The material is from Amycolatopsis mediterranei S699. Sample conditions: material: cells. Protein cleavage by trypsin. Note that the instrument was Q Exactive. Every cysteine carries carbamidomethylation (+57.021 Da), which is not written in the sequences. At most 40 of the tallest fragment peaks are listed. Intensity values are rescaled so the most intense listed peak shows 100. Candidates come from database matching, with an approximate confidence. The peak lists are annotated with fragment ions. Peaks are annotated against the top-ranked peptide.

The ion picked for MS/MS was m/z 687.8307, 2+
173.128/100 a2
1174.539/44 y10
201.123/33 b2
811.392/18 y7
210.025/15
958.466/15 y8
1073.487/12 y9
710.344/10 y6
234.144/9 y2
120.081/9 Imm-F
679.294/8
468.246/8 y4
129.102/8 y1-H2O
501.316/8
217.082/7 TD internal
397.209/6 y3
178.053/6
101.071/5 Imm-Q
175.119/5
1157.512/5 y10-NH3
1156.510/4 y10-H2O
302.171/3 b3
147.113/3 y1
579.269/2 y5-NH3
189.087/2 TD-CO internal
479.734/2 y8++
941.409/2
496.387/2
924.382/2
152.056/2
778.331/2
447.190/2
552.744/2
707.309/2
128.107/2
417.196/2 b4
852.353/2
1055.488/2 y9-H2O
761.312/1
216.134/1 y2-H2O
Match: TVTDFTNQAYSK
Estimated confidence: confident, 99%
Could also be: n/a
PTMs: none | Molecular formula: C60H91N15O22 | Monoisotopic mass: 1373.6463 Da | Precursor error: +0.4 ppm | Explained intensity: 84% | Backbone bonds with an ion: 9 of 11 | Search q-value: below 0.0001 | Stretches of unproven order: T1-V2, N7-Q8